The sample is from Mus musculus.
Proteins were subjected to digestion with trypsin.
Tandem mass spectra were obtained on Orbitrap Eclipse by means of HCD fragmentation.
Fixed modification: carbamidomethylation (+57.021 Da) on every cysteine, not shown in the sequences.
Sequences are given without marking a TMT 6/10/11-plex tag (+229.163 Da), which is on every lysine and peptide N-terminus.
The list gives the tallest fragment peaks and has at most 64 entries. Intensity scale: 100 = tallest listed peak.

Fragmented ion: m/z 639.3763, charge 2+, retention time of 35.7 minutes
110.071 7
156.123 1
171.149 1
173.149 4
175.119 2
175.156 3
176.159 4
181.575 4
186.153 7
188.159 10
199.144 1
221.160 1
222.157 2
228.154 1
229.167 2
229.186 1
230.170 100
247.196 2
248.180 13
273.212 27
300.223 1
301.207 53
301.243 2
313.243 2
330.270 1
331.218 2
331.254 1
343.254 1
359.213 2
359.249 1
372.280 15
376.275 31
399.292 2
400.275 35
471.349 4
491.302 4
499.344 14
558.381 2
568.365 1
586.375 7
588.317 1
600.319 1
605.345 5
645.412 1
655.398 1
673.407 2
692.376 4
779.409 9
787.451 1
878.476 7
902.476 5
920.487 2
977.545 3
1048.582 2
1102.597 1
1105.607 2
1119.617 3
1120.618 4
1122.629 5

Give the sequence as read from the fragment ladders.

The precursor at m/z 639.3763 with charge 2+ has a neutral mass of 1276.738 Da.

y series, C-terminal residue first, counted from water plus a proton (19.018):
y1 376.275: +357.257 = K(+229.16)
y2 491.302: +115.027 = D
y3 605.345: +114.043 = N
y4 692.376: +87.031 = S
y5 779.409: +87.033 = S
y6 878.476: +99.067 = V
y7 977.545: +99.069 = V
MH+ exceeds the last y ion by 300.20, corresponding to A with the terminal +229.16

b fragments, read from the N-terminus, starting with one proton (1.007):
b1 301.207: +300.200 = A with the terminal +229.16
b2 400.275: +99.068 = V
b3 499.344: +99.069 = V
b4 586.375: +87.031 = S
b5 673.407: +87.032 = S
b6 787.451: +114.044 = N
b7 902.476: +115.025 = D
Difference between MH+ less water and the last b ion: 357.26 = K(+229.16)

Matched to AVVSSNDK, 1276.739 Da calc.

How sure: confident, 99%
Peak labels:
171.149  int VV-CO
199.144  int VV
230.170  tag ion
273.212  a(1)
301.207  b(1)
359.249  y(1)-NH3
372.280  a(2)
376.275  y(1)
400.275  b(2)
471.349  a(3)
491.302  y(2)
499.344  b(3)
558.381  a(4)
568.365  b(4)-H2O
586.375  b(4)
588.317  y(3)-NH3
605.345  y(3)
645.412  a(5)
655.398  b(5)-H2O
673.407  b(5)
692.376  y(4)
779.409  y(5)
787.451  b(6)
878.476  y(6)
902.476  b(7)
977.545  y(7)